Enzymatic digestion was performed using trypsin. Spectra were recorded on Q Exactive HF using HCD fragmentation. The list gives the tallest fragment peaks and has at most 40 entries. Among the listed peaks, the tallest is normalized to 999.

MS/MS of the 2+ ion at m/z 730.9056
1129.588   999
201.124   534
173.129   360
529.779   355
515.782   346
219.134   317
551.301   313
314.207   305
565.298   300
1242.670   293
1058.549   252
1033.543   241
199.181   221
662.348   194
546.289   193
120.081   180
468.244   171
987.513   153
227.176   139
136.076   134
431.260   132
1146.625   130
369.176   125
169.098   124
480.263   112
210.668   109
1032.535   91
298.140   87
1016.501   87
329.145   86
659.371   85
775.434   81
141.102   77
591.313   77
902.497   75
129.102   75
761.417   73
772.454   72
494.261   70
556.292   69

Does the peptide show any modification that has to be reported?
Modifications to report: none.

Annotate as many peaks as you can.
136.076 (Imm-Y), 141.102 (a2), 169.098 (b2), 199.181 (int(II-28)), 201.124 (y2-18), 219.134 (y2), 227.176 (int(II)), 298.140 (int(PAE)), 314.207 (y3-18), 369.176 (b4), 468.244 (b5), 494.261 (b9^2), 529.779 (b10^2), 556.292 (b11-18^2), 565.298 (b11^2), 987.513 (b9), 1058.549 (b10), 1129.588 (b11), 1242.670 (b12)

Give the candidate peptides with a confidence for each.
{"APAEVKDYLAAIIS": 0.98}

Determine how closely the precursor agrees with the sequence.
The computed m/z is 730.9034; the error is therefore +3.0 ppm.

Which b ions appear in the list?
b2, b4, b5, b9, b10, b11 and b12.

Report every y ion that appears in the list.
y2.